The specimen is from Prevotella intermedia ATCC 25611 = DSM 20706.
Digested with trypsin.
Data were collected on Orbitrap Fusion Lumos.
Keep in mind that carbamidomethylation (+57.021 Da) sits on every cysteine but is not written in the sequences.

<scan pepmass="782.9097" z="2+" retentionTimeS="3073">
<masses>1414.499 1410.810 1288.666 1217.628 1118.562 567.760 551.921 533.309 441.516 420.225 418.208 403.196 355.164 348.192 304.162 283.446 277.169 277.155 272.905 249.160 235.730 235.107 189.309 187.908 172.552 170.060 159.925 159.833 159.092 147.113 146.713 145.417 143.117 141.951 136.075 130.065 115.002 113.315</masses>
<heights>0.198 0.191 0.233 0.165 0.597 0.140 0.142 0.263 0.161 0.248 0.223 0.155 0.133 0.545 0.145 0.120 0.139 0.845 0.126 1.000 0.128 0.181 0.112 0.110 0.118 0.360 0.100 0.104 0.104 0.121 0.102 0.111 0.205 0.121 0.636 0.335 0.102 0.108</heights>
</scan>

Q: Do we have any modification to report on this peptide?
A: No, nothing to report.

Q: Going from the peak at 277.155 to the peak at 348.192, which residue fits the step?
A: The spacing of 71.037 matches alanine (A), whose residue mass is 71.037.

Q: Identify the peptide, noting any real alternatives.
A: IYAVGDNLWLWSK, high

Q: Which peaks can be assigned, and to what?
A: 249.160 = a2+; 277.155 = b2+; 136.075 = Imm-Y; 1118.562 = y9+; 348.192 = b3+; 533.309 = y4+; 420.225 = y3+; 1288.666 = y11+; 235.107 = int YA; 1217.628 = y10+; 403.196 = y3-NH3+; 147.113 = y1+; 159.092 = Imm-W

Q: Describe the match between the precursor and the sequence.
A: With a calculated m/z of 782.9116, the error comes to -2.4 ppm.

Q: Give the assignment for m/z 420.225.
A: That peak, m/z 420.225, is y3+: the last 3 residues (WSK), charge 1+.

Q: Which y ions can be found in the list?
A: y1, y3, y4, y9, y10 and y11.

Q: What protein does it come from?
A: TonB-dependent receptor plug domain protein/RagA protein (PIOMA14_I_1589, A0A0S3UKS1), residues 1037 to 1049; the same sequence is also encoded elsewhere (other genes: 13).